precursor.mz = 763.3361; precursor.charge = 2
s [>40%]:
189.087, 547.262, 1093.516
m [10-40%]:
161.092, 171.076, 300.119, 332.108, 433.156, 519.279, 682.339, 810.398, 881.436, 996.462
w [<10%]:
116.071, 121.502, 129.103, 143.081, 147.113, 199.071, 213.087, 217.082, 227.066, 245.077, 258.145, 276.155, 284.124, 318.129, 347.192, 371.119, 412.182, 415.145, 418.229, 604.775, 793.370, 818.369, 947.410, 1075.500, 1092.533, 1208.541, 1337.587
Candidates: {"TSEDPN(deam)AQYTAAEK": 0.99}
Modified residues: deamidation on N6; Formula: C63H96N16O28; Mass error: -0.2 ppm; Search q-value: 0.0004; Measured neutral mass: 1524.658 Da; Order taken from the database: T1-S2
Fragment matches: 147.113 is y1 +K | 276.155 is y2 +E | 347.192 is y3 +A | 418.229 is y4 +A | 519.279 is y5 +T | 682.339 is y6 +Y | 810.398 is y7 +Q | 881.436 is y8 +A | 996.462 is y9 +N(deam) | 1093.516 is y10 +P | 547.262 is y10^2 | 1208.541 is y11 +D | 604.775 is y11^2 | 1337.587 is y12 +E | 189.087 is b2 +TS | 318.129 is b3 +E | 433.156 is b4 +D | 129.103 is y1-H2O | 258.145 is y2-H2O | 793.370 is y7-NH3 | 1075.500 is y10-H2O | 171.076 is b2-H2O | 300.119 is b3-H2O | 415.145 is b4-H2O | 161.092 is a2 | 143.081 is internal-AA | 199.071 is internal-SE-H2O | 213.087 is internal-DP | 217.082 is internal-SE | 227.066 is internal-ED-H2O | 245.077 is internal-ED | 284.124 is internal-PN(deam)A | 332.108 is internal-SED | 412.182 is internal-PN(deam)AQ

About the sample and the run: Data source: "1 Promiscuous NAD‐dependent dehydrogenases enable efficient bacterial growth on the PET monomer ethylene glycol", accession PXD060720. The specimen is from Paracoccus denitrificans SD1. Sample details: material: cells. Proteins were proteolysed with trypsin. Spectra were acquired by HCD fragmentation; the instrument was Orbitrap Exploris 480.